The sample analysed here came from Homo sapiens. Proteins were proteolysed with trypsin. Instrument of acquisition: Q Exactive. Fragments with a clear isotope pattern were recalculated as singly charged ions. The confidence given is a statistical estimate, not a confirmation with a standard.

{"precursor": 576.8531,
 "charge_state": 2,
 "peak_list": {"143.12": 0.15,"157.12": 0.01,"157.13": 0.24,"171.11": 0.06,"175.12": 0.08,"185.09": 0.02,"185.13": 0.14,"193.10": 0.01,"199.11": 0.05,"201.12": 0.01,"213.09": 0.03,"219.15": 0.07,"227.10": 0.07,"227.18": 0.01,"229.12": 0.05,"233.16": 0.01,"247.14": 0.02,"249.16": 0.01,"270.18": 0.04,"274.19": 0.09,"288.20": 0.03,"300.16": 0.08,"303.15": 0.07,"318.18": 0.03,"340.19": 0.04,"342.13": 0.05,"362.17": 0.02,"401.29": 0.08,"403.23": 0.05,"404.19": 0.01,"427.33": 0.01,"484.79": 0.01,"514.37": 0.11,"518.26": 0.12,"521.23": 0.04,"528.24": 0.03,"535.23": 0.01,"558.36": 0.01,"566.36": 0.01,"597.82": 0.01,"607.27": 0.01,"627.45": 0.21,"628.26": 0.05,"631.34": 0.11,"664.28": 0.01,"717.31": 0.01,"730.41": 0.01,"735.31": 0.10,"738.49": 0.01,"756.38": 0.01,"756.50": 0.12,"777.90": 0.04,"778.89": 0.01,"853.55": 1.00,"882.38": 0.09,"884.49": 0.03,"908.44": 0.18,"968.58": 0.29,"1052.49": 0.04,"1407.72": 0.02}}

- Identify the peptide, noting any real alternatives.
  ALDPELLLLR
Match confidence: secure, 99%

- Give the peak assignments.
  157.13 = a2 | 175.12 = y1 | 185.09 = int(DP-CO) | 185.13 = b2 | 199.11 = int(PE-CO) | 201.12 = int(LD-CO) | 213.09 = int(DP) | 227.10 = int(PE) | 227.18 = int(LL) | 229.12 = int(LD) | 288.20 = y2 | 300.16 = b3 | 340.19 = int(PEL) | 342.13 = int(DPE) | 401.29 = y3 | 484.79 = y8++ | 514.37 = y4 | 566.36 = int(PELLL) | 627.45 = y5 | 738.49 = y6-H2O | 756.50 = y6 | 853.55 = y7 | 968.58 = y8

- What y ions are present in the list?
  y1, y2, y3, y4, y5, y6, y7 and y8.